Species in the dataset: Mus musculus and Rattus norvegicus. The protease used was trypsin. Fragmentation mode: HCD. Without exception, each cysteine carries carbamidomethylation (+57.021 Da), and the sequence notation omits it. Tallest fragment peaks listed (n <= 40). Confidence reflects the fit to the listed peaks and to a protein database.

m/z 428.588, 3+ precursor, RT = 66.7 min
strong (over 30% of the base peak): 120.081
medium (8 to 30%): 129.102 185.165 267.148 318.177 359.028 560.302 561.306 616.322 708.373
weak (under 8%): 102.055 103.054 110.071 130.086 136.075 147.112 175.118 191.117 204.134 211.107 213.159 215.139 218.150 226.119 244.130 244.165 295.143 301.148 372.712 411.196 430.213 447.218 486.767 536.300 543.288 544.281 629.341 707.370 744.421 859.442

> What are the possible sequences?
1. VIVLDKPCLAR (prob. 99%)

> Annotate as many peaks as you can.
175.118 -> y1; 185.165 -> a2; 213.159 -> b2; 372.712 -> y6^2; 486.767 -> y8^2; 536.300 -> y9^2; 616.322 -> y5; 744.421 -> y6; 859.442 -> y7

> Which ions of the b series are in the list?
b2.

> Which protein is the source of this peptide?
IQ motif and SEC7 domain-containing protein 3 (Iqsec3, Q3TES0, Mus musculus), residues 1112 to 1122; it is shared, with other genes numbering 1.

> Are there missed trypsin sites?
It has none.